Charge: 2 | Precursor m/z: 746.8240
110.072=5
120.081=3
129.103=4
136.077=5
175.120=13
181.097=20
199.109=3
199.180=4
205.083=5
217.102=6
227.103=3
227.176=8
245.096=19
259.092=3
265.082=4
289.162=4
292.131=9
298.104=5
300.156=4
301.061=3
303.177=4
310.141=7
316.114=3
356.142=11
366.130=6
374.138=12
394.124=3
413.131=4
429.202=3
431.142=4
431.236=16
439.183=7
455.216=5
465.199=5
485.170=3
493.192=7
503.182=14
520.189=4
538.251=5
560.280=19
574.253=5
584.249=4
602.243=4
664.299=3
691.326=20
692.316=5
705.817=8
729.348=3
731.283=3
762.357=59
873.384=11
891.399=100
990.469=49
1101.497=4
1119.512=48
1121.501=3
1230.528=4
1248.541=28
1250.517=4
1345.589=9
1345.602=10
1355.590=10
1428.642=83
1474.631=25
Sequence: M[Oxidation]PEEVEAMEQQR
Conf.: confident, 99%
Other contenders: none found
Theoretical neutral mass: 1491.6334 Da | Precursor error: +0.0 ppm | Species: Enterobacter cloacae | Neutral mass: 1491.633 Da | Order not shown by the fragments: none
Assigned peaks: 175.120 [y1], 181.097 [b2-CH4SO], 199.109 [internal-PE-CO], 217.102 [a2], 227.103 [internal-PE], 245.096 [b2], 259.092 [internal-EE], 300.156 [internal-VEA], 303.177 [y2], 310.141 [b3-CH4SO], 374.138 [b3], 431.236 [y3], 439.183 [b4-CH4SO], 455.216 [internal-PEEV], 485.170 [b4-H2O], 503.182 [b4], 538.251 [b5-CH4SO], 560.280 [y4], 574.253 [a5], 602.243 [b5], 664.299 [y11-H2O^2], 691.326 [y5], 731.283 [b6], 762.357 [y6], 873.384 [y7-H2O], 891.399 [y7], 990.469 [y8], 1101.497 [y9-H2O], 1119.512 [y9], 1230.528 [y10-H2O], 1248.541 [y10], 1345.602 [y11]

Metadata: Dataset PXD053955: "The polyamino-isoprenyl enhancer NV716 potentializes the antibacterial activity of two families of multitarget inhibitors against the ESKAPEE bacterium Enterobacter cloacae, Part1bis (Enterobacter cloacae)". Material from Enterobacter cloacae was analysed. Conditions of this sample: strain: ATCC 23355; material: cell lysate; extract: streptavidin enrichment of click-labelled proteins. The proteins were cleaved with trypsin. Note that the instrument was Q Exactive Plus. Fragment m/z values are singly charged equivalents where a charge could be assigned, and as recorded otherwise.